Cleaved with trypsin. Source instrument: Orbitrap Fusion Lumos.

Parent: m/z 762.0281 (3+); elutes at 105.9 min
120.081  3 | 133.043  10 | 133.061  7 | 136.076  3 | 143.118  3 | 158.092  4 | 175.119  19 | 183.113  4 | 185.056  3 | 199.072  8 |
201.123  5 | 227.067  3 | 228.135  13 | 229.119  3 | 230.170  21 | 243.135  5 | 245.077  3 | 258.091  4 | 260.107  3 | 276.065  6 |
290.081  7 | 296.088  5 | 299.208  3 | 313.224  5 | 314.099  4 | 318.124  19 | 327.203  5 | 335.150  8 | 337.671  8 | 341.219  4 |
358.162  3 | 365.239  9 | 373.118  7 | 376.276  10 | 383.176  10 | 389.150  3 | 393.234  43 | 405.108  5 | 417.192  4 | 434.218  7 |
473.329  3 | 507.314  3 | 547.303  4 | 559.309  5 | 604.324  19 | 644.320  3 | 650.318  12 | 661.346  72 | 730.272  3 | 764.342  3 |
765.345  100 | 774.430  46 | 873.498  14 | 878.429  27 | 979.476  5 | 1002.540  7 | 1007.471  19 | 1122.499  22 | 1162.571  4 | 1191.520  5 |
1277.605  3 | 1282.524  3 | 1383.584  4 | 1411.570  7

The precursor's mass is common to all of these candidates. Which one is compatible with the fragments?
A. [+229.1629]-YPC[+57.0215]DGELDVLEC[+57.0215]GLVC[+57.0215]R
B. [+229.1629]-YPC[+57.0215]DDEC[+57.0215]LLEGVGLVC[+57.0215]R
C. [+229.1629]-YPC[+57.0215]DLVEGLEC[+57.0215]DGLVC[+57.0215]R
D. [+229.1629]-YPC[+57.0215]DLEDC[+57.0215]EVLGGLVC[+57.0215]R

(D)
Count the b and y ions that match: 9 for A, 10 for B, 9 for C and 19 for D.

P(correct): 99%
Peaks accounted for: y1 175.12; y2 335.15; y3 434.22; y4 547.30; y5 604.32; y6 661.35; y7 774.43; y8 873.50; y9 1002.54; y10 1162.57; y11 1277.61; b1 393.23; b3 650.32; b4 765.35; b5 878.43; b6 1007.47; b7 1122.50; b8 1282.52; b9 1411.57; y1-NH3 158.09; y2-NH3 318.12; y3-NH3 417.19; y6-NH3 644.32; a1 365.24; a6 979.48; a9 1383.58; int DL-CO 201.12; int ED-H2O 227.07; int LGG 228.14; int DL 229.12; int LE 243.14; int ED 245.08; int PC[+57.0215] 258.09; int VC[+57.0215] 260.11; int C[+57.0215]D 276.07; int C[+57.0215]E 290.08; int VLGG 327.20; int LGGL 341.22; int DLE 358.16; int PC[+57.0215]D 373.12; int C[+57.0215]DL 389.15; int EDC[+57.0215] 405.11; int PC[+57.0215]DLED 730.27; immonium C(cam) 133.04; immonium Y 136.08; intact tag 230.17